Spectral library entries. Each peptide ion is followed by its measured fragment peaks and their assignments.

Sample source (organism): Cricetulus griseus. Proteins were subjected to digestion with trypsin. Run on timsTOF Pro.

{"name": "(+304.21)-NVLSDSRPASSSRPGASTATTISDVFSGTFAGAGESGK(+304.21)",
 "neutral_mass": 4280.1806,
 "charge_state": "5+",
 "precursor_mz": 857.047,
 "mass": [120.082, 141.076, 251.250, 255.250, 257.258, 259.264, 263.278, 265.284, 508.339, 595.372, 724.413, 781.434, 833.466, 852.468, 888.455, 909.495, 980.534, 1711.842, 1830.903, 2146.120, 2229.159, 2247.165, 2330.196, 2348.210, 2461.303, 2548.317, 2645.368, 2663.349, 2733.436, 2762.421, 2909.486, 2996.516, 3035.537, 3053.541, 3110.551, 3126.620, 3136.578, 3154.570, 3255.650, 3302.677],
 "intensity": [56, 6, 37, 43, 44, 41, 38, 45, 9, 18, 7, 20, 6, 6, 8, 14, 5, 11, 7, 5, 6, 11, 17, 30, 18, 9, 6, 100, 6, 57, 27, 16, 5, 12, 6, 8, 22, 12, 8, 6],
 "ann": ["immonium F", "", "", "", "", "", "", "", "y2", "y3", "y4", "y5", "b5", "y6", "b24^3", "y7", "y8", "", "", "b19", "b20-18", "b20", "b21-18", "b21", "b22", "b23", "", "b24", "", "b25", "b26", "b27", "b28-18", "b28", "", "", "b29-18", "b29", "", ""]}
How sure: 99%

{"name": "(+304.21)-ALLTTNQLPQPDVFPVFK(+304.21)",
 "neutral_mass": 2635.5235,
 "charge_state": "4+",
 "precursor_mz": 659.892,
 "mass": [115.083, 120.081, 159.096, 169.134, 185.094, 213.088, 226.117, 251.251, 255.250, 259.262, 261.270, 263.274, 267.292, 345.257, 365.283, 373.226, 376.255, 393.259, 395.234, 417.252, 433.232, 451.318, 461.310, 489.334, 551.345, 598.387, 602.416, 620.372, 638.380, 663.397, 685.453, 697.456, 703.464, 735.424, 751.466, 794.504, 804.512, 848.508, 953.530, 1046.614],
 "intensity": [15, 46, 20, 21, 22, 26, 5, 73, 95, 100, 90, 86, 80, 7, 7, 5, 10, 7, 9, 7, 6, 11, 6, 25, 9, 17, 17, 11, 17, 24, 7, 6, 9, 11, 5, 14, 8, 7, 17, 5],
 "ann": ["", "immonium F", "", "", "", "", "", "", "", "", "", "", "", "", "", "", "", "", "", "", "", "y1", "", "b2", "", "y2", "b3", "", "", "", "b4-18", "y3", "b4", "", "", "y4", "b5", "", "", "b7"]}
How sure: 99%

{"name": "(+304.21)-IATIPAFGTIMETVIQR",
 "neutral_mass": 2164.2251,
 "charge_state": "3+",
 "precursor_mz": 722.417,
 "mass": [110.075, 120.082, 141.104, 169.103, 173.136, 175.120, 187.147, 191.117, 195.086, 197.130, 207.102, 213.088, 217.137, 225.139, 251.250, 255.249, 257.253, 259.177, 261.267, 265.284, 279.141, 315.207, 317.155, 369.218, 418.297, 489.334, 515.333, 572.374, 589.380, 590.382, 616.377, 675.474, 685.454, 703.466, 745.421, 871.558, 876.460, 911.450, 989.564, 1147.614],
 "intensity": [9, 88, 56, 48, 23, 19, 15, 14, 13, 10, 8, 16, 8, 8, 70, 65, 79, 86, 89, 86, 14, 13, 18, 18, 20, 24, 9, 35, 12, 91, 24, 13, 16, 100, 30, 18, 81, 12, 17, 23],
 "ann": ["", "immonium F", "", "", "", "y1", "", "", "", "", "", "", "", "", "", "", "", "", "", "", "", "", "", "", "b1", "b2", "y4", "b3-18", "", "b3", "y5", "a4", "b4-18", "b4", "y6", "b6", "y7", "", "", "y10"]}
How sure: 99%

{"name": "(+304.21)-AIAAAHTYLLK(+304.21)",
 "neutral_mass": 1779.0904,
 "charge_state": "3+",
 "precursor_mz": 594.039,
 "mass": [110.072, 136.078, 166.094, 175.104, 185.121, 237.128, 239.113, 251.250, 255.248, 257.256, 259.169, 261.270, 265.282, 287.153, 295.200, 299.179, 317.178, 343.176, 347.181, 351.171, 355.201, 357.178, 376.251, 383.175, 385.212, 451.321, 461.290, 461.777, 489.336, 560.371, 564.402, 603.410, 631.406, 674.447, 677.488, 702.443, 839.510, 840.551, 940.552, 1057.610],
 "intensity": [82, 18, 10, 3, 4, 7, 7, 63, 78, 87, 100, 80, 91, 6, 4, 4, 4, 3, 4, 6, 4, 4, 7, 5, 4, 6, 3, 4, 10, 20, 7, 3, 35, 3, 5, 35, 4, 4, 5, 5],
 "ann": ["immonium H", "immonium Y", "", "", "", "", "", "", "", "", "", "", "", "", "", "", "", "", "", "", "", "", "b1", "", "", "y1", "", "b7-18^2", "b2", "b3", "y2", "a4", "b4", "a5", "y3", "b5", "b6", "y4", "b7", ""]}
How sure: 99%